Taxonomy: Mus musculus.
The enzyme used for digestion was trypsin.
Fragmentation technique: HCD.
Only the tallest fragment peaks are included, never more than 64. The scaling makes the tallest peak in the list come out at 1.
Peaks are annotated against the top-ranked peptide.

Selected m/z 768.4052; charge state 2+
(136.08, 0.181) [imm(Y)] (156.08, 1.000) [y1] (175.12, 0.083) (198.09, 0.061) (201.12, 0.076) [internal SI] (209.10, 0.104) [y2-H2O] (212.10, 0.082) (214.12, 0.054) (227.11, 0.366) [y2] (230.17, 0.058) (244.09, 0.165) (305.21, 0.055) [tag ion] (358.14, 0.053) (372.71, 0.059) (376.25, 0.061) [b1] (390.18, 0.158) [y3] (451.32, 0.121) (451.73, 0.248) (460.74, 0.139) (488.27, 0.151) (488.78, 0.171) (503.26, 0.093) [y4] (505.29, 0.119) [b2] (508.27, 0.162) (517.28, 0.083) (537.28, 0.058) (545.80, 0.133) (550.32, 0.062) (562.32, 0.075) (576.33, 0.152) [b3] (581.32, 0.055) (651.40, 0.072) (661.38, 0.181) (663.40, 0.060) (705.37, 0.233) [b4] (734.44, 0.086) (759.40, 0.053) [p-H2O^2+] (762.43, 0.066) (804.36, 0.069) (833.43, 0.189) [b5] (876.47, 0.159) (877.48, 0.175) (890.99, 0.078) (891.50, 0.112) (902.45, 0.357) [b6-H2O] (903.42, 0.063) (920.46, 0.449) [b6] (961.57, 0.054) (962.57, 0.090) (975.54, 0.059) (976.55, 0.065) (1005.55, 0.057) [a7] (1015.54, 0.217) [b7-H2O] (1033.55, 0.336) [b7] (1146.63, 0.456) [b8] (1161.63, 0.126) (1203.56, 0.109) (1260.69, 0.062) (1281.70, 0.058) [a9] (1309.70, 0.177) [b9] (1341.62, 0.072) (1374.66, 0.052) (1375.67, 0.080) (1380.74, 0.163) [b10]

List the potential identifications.
(tmtpro)-AEAEQSILYAH (99%)